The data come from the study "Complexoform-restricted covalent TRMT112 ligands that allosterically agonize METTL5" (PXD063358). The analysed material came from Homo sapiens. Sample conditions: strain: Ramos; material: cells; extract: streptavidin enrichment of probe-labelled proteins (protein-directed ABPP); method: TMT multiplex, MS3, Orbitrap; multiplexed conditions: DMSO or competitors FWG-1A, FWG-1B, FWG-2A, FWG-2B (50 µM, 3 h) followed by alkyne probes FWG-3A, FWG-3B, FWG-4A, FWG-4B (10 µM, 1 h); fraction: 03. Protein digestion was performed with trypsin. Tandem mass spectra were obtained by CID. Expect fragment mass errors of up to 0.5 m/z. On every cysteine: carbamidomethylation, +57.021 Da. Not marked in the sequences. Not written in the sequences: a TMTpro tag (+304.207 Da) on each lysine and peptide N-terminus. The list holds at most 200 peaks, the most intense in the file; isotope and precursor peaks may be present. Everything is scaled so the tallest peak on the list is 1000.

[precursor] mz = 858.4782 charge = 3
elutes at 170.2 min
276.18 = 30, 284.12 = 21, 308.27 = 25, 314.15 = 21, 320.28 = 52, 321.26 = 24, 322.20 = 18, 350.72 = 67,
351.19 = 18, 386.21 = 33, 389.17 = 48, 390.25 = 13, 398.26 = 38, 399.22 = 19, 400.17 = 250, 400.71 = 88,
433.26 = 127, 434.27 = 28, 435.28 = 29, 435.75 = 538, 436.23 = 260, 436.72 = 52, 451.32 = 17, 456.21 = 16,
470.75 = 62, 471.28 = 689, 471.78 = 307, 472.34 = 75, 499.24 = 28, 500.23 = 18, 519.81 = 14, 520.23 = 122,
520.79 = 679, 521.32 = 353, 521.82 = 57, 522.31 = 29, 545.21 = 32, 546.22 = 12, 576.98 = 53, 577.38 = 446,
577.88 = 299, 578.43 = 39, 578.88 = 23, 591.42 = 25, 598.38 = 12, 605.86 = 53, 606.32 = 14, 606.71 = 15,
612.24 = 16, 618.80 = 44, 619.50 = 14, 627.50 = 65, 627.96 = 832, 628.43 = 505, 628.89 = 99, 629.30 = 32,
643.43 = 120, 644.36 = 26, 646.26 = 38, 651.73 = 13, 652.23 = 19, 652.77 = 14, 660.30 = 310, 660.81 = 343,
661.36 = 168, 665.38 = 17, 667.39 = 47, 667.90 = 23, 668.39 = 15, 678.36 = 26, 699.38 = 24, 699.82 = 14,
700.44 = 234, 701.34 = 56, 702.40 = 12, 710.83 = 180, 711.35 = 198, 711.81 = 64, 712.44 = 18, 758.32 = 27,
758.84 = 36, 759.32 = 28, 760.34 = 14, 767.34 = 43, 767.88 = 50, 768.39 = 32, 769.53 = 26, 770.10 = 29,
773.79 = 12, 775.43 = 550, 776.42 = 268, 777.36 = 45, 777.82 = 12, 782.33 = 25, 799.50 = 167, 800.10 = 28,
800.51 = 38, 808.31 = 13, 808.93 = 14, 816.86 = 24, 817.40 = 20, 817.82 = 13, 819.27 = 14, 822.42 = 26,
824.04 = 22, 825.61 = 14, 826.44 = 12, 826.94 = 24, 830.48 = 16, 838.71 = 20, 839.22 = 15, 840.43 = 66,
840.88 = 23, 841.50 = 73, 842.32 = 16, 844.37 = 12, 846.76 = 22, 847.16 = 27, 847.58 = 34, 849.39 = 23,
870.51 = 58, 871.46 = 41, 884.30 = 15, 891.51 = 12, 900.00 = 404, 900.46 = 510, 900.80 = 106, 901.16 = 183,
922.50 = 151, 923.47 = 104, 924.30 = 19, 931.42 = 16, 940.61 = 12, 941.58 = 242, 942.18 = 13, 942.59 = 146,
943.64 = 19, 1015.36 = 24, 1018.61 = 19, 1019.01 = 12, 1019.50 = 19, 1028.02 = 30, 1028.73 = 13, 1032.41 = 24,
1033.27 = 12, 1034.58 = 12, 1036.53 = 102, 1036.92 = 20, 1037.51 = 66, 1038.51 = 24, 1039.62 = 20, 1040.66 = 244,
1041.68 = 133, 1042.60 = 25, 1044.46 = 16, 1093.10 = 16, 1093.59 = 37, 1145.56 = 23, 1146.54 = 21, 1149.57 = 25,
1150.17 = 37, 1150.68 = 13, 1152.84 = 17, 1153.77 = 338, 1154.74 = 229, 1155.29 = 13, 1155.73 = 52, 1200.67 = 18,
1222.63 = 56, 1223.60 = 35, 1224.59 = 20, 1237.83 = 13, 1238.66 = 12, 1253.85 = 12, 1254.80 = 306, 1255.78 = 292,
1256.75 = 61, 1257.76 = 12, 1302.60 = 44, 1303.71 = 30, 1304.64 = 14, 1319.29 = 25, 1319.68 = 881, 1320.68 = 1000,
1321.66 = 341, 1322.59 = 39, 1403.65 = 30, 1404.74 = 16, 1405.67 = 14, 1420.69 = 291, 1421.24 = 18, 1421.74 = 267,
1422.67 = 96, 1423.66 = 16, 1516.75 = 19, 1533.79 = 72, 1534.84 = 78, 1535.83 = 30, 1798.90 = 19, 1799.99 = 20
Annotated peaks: 276.18 [y2 +TR], 520.23 [y4 +MI], 591.42 [y5 +A], 678.36 [y6 +S], 775.43 [y7 +P], 922.50 [y8 +F], 1036.53 [y9 +N], 1222.63 [y10 +W], 1319.68 [y11 +P], 660.81 [y11^2+], 1420.69 [y12 +T], 711.35 [y12^2+], 1533.79 [y13 +I], 433.26 [b1 +Q], 643.43 [b3 +PI], 700.44 [b4 +G], 799.50 [b5 +V], 870.51 [b6 +A], 435.75 [b6^2+], 941.58 [b7 +A], 471.28 [b7^2+], 1040.66 [b8 +V], 1153.77 [b9 +I], 577.38 [b9^2+], 1254.80 [b10 +T], 627.96 [b10^2+], 900.46 [b14^2+], 434.27 [b1 isotope], 644.36 [b3 isotope], 701.34 [b4 isotope], 776.42 [y7 isotope], 871.46 [b6 isotope], 923.47 [y8 isotope], 1041.68 [b8 isotope], 1154.74 [b9 isotope], 1223.60 [y10 isotope], 1255.78 [b10 isotope], 1534.84 [y13 isotope]
Putative peptide: QPIGVAAVITPWNFPSAMITR
Confidence: confident, 99%
Also possible: nothing close
Elemental formula: C113[13C]7H190N28[15N]2O30S; Calculated monoisotopic mass: 2572.4160 Da; Error: -1.3 ppm; Matched intensity: 48%; Bonds covered: 17 of 20; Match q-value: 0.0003; Source protein: Succinate-semialdehyde dehydrogenase, mitochondrial (ALDH5A1, P51649); Organism: Homo sapiens; Precursor neutral mass: 2572.413 Da; Order not fixed by the main ion series: P2-I3, M18-I19, T20-R21